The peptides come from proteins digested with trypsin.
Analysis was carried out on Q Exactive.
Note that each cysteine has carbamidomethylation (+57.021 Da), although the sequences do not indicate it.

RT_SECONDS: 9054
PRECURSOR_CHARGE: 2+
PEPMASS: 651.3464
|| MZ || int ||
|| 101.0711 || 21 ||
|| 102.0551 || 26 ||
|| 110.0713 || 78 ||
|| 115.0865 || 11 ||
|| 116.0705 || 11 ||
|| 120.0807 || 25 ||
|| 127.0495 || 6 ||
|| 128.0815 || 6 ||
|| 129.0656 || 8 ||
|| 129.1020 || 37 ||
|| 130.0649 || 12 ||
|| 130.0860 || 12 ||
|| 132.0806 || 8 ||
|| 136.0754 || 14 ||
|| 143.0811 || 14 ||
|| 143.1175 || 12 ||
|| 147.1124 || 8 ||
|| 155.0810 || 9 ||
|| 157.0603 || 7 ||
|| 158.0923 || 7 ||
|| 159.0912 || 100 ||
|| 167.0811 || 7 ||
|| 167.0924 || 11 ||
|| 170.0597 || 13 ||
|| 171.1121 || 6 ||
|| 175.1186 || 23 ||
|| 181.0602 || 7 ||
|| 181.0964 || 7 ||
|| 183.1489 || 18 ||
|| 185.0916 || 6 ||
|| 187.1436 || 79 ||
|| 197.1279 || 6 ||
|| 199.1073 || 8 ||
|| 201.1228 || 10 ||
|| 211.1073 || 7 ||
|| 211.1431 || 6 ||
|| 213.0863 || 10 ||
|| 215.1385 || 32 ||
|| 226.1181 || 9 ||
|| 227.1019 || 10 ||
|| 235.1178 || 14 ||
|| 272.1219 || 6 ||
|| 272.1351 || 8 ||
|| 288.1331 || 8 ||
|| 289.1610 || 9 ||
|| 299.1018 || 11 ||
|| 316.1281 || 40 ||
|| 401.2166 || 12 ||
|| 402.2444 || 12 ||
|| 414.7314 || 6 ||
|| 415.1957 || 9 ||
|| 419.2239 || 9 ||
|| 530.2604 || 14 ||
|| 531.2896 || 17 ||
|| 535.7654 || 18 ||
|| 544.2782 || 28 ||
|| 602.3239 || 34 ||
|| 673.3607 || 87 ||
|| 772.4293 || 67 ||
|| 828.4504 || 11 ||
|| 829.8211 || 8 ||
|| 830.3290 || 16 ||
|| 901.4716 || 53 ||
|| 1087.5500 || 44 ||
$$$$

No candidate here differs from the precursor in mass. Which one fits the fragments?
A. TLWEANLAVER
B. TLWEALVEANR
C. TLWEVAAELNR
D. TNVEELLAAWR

C

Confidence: very strong
Peak identities:
102.0551: E immonium
115.0865: internal AA-CO
143.0811: internal AA
143.1175: internal VA-CO
158.0923: y1-NH3
159.0912: W immonium
171.1121: internal VA
175.1186: y1
187.1436: a2
197.1279: b2-H2O
215.1385: b2
272.1219: internal AAE
272.1351: y2-NH3
288.1331: internal WE-CO
289.1610: y2
316.1281: internal WE
401.2166: b3
402.2444: y3
415.1957: internal WEV
530.2604: b4
531.2896: y4
535.7654: y9-NH3++
544.2782: y9++
602.3239: y5
673.3607: y6
772.4293: y7
901.4716: y8
1087.5500: y9